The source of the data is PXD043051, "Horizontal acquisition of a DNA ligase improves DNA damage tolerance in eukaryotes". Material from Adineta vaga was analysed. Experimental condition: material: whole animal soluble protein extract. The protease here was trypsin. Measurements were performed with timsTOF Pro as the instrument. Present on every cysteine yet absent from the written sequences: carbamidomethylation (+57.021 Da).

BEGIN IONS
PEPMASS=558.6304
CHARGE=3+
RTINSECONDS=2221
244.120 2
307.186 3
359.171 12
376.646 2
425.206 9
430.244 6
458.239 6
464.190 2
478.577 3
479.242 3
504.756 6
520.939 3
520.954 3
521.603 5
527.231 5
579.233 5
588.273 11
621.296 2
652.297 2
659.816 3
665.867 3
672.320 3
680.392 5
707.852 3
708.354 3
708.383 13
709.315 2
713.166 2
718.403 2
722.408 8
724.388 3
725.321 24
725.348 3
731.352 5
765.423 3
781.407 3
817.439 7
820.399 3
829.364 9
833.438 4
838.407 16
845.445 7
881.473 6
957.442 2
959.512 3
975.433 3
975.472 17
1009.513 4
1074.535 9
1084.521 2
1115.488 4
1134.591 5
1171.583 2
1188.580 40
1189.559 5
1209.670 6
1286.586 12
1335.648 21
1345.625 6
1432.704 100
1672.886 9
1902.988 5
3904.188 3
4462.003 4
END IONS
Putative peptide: LKPFNVHLHYYDK
Est. probability: 99%
Alternative assignments: -
PTMs: none; Monoisotopic mass: 1672.8726 Da; Bonds covered: 10 of 12; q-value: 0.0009; Order taken from the database: Y11-K13
What each peak is: 359.171 is int. PFN | 425.206 is y3 | 458.239 is int. PFNV | 464.190 is int. HYY | 520.939 is y12^3+ | 588.273 is y4 | 659.816 is y10-17^2+ | 707.852 is y11-18^2+ | 708.354 is y11-17^2+ | 708.383 is int. PFNVHL | 725.321 is y5 | 820.399 is y6-18 | 838.407 is y6 | 957.442 is y7-18 | 975.472 is y7 | 1074.535 is y8 | 1188.580 is y9 | 1335.648 is y10 | 1432.704 is y11